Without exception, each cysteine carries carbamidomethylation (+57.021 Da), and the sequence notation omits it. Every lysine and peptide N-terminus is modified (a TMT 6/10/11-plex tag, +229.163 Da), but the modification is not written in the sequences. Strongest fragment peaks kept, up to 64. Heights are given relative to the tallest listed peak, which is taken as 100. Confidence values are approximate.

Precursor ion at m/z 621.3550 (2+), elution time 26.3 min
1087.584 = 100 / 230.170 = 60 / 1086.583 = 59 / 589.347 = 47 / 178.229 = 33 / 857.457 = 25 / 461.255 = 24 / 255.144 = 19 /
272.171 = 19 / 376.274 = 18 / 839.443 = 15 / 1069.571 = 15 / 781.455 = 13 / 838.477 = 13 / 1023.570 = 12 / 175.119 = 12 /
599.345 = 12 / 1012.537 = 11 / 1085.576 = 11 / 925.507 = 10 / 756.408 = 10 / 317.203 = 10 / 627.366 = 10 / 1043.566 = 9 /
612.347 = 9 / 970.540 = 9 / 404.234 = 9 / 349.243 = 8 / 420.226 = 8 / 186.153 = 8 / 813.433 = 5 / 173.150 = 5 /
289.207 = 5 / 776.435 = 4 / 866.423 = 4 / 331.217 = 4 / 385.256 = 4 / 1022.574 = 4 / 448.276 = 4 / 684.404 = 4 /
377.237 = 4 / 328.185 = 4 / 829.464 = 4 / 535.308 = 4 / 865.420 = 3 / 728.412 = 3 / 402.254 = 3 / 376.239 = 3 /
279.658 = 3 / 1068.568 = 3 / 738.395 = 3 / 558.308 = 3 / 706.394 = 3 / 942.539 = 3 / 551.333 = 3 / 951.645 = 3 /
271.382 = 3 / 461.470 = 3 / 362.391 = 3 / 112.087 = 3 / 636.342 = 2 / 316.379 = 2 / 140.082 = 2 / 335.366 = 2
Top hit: SSGPPTTIPR
Confidence: 0.99
Modifications: only the fixed ones
Elemental formula: C51[13C]4H93N14[15N]O17
Calculated mass: 1240.6978 Da
Explained intensity: 40%
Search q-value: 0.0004
Measured neutral mass: 1240.695 Da
Residues whose order the peaks leave open: P5-T6
Fragment assignments: [(112.087, "imm. R-NH3"), (175.119, "y(1)"), (230.170, "intact tag"), (255.144, "y(2)-NH3"), (272.171, "y(2)"), (289.207, "a(1)"), (317.203, "b(1)"), (376.239, "a(2)"), (385.256, "y(3)"), (404.234, "b(2)"), (461.255, "b(3)"), (558.308, "b(4)"), (612.347, "precursor-H2O²⁺"), (684.404, "y(6)"), (728.412, "a(6)"), (738.395, "b(6)-H2O"), (756.408, "b(6)"), (781.455, "y(7)"), (829.464, "a(7)"), (838.477, "y(8)"), (839.443, "b(7)-H2O"), (857.457, "b(7)"), (925.507, "y(9)"), (942.539, "a(8)"), (970.540, "b(8)")]

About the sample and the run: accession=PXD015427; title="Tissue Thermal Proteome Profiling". The sample under study is from Rattus norvegicus. Enzymatic digestion was performed using trypsin. Spectra from Q Exactive, fragmentation method HCD.